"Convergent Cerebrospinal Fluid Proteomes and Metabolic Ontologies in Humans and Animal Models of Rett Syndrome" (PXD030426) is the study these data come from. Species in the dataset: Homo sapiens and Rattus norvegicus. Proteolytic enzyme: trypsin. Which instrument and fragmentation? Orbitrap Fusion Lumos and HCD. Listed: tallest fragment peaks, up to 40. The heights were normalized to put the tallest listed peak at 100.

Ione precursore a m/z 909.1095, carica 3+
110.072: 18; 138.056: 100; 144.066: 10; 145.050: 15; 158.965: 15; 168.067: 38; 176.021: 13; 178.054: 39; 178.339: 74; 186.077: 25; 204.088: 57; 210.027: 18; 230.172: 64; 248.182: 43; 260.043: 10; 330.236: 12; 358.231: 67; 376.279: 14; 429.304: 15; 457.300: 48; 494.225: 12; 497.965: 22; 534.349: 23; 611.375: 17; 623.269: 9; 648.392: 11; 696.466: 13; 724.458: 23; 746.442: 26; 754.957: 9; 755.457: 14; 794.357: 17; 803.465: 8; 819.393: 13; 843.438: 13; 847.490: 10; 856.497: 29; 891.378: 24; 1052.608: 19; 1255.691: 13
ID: (tmt)-QVPGLHN(HexNAc2Hex5)GTK(tmt)
Probability: 90%
Mass error: -1.4 ppm
Residues the ladder does not order: P3-G4, G8-T9
Peaks accounted for: y1 at 376.279 | y3 at 534.349 | y4 at 648.392 | y8 at 1052.608 | b1 at 358.231 | b2 at 457.300 | b4 at 611.375 | b5 at 724.458 | a1 at 330.236 | a2 at 429.304 | a5 at 696.466 | ox HexNAc fragment at 138.056 | ox HexNAc fragment at 144.066 | ox HexNAc-2H2O at 168.067 | ox HexNAc-H2O at 186.077 | ox HexNAc at 204.088 | Y0++ at 754.957 | Y1++ at 856.497 | Imm-H at 110.072 | whole tag at 230.172 | Y0++ M+1 at 755.457